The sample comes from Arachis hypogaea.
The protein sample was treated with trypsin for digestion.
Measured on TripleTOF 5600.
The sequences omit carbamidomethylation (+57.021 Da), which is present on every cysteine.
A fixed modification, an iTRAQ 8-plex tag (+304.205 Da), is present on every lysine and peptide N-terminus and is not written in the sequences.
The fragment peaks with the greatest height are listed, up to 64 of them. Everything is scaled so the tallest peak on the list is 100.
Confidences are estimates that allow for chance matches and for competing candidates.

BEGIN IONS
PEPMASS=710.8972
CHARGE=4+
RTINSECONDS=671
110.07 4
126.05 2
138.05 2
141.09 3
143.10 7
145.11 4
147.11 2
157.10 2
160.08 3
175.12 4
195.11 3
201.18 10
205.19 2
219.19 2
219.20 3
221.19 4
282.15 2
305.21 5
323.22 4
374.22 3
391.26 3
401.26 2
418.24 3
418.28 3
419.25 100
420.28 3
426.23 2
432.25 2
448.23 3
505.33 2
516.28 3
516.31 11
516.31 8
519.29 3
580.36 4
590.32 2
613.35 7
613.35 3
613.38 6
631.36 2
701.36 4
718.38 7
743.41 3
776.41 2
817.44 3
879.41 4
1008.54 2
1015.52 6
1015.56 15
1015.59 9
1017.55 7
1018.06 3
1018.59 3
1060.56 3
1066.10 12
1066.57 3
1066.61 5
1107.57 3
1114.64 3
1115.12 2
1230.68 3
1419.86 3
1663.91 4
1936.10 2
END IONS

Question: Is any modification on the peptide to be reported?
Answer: The answer is no.

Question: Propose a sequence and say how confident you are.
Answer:
1) NPPPPPSSVESKPTVQASVASR	99%

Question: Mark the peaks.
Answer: 175.12 (y1), 432.25 (y4), 519.29 (y5), 590.32 (y6), 718.38 (y7), 817.44 (y8), 1015.56 (y10), 1663.91 (y13), 1017.55 (y17^2+), 1066.10 (y18^2+), 743.41 (y19^3+), 419.25 (b1), 516.31 (b2), 613.35 (b3), 701.36 (y7-17), 1008.54 (y17-18^2+), 1060.56 (b8-18), 391.26 (a1), 195.11 (internal PP), 426.23 (internal PTVQ)

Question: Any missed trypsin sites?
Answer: Zero.

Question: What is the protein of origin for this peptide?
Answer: non-specific serine/threonine protein kinase (Ahy_A07g036011, A0A445CF07), residues 314 to 335.

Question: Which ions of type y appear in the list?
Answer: y1, y4, y5, y6, y7, y8, y10, y13, y17, y18 and y19.